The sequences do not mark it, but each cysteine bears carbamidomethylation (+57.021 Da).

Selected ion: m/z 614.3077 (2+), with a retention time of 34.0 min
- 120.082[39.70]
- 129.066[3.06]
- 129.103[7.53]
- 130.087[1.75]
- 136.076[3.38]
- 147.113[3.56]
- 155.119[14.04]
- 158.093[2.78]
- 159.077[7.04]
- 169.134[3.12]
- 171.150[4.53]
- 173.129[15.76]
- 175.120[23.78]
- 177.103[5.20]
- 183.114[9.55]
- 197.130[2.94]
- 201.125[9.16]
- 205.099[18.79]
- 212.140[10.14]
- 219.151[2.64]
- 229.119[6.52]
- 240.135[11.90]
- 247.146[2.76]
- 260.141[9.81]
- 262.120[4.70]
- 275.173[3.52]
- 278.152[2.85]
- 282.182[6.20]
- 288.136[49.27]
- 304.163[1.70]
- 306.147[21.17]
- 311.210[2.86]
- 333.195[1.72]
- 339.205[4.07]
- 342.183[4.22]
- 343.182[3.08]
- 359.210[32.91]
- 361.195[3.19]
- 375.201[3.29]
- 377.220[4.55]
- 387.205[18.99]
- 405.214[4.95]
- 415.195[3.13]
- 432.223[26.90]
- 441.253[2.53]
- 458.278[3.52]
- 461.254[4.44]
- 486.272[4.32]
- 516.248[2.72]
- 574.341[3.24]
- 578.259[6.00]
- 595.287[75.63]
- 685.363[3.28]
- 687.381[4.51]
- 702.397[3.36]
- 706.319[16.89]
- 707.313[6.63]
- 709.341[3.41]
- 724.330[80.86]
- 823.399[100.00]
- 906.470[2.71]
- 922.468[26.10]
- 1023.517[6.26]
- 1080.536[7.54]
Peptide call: FGTVVEYGAER
P(correct): 99%
Modified residues: none
Calculated mass: 1226.5932 Da
Bonds covered: 10 of 10
Species: Homo sapiens
Observed mass: 1226.601 Da
Peak identities: 175.120: y(1), 304.163: y(2), 375.201: y(3), 432.223: y(4), 595.287: y(5), 724.330: y(6), 823.399: y(7), 922.468: y(8), 1023.517: y(9), 1080.536: y(10), 205.099: b(2), 306.147: b(3), 405.214: b(4), 158.093: y(1)-NH3, 415.195: y(4)-NH3, 578.259: y(5)-NH3, 706.319: y(6)-H2O, 288.136: b(3)-H2O, 387.205: b(4)-H2O, 486.272: b(5)-H2O, 177.103: a(2), 278.152: a(3), 377.220: a(4), 129.066: int GA, 159.077: int GT, 173.129: int TV-CO, 183.114: int TV-H2O, 201.125: int TV, 229.119: int VE, 120.082: immonium F, 136.076: immonium Y

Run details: Organism(s): Homo sapiens. Fragmentation mode: HCD.